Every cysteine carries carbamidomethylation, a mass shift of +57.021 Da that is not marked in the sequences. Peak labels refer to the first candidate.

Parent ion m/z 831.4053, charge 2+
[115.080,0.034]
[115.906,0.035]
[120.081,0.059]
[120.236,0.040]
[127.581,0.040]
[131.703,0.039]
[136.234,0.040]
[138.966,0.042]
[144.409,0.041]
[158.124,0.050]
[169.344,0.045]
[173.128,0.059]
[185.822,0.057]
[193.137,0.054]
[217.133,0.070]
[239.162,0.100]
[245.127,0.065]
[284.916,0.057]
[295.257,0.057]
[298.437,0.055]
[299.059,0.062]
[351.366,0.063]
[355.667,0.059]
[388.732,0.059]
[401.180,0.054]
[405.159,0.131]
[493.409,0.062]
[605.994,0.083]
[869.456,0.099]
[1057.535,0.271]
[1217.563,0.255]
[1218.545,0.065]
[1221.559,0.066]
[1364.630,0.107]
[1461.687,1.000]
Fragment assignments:
| m/z | ion |
|---|---|
| 869.456 | y7 |
| 1057.535 | y9 |
| 1217.563 | y10 |
| 1364.630 | y11 |
| 1461.687 | y12 |
| 173.128 | a2 |
| 217.133 | internal PF-CO |
| 245.127 | internal PF |
| 405.159 | internal PFC |
| 120.081 | immonium F |
Likeliest peptide: TVPFCSTFAAFFTR(+10.01) - 90%
Modifications: a heavy SILAC label on R14
Chemical formula: C72[13C]6H110N14[15N]4O20S
Calculated monoisotopic mass: 1660.7947 Da
Matched intensity: 61%
From protein: Transketolase (TKT, P29401)
Location: 382-395
Protein's organism: Homo sapiens
Residues whose order the peaks leave open: T1-V2, S6-T7, F8-R14

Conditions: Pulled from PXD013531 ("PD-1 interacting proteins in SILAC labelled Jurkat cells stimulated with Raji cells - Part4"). The biological source of the sample is Homo sapiens. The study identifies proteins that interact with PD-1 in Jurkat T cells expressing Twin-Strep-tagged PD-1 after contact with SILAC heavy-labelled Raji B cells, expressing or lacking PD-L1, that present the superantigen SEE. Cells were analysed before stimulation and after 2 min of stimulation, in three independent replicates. Proteolysis: trypsin. The experiment used Orbitrap Fusion Lumos as its mass spectrometer. Charge deconvolution was applied to those fragments whose charge was readable.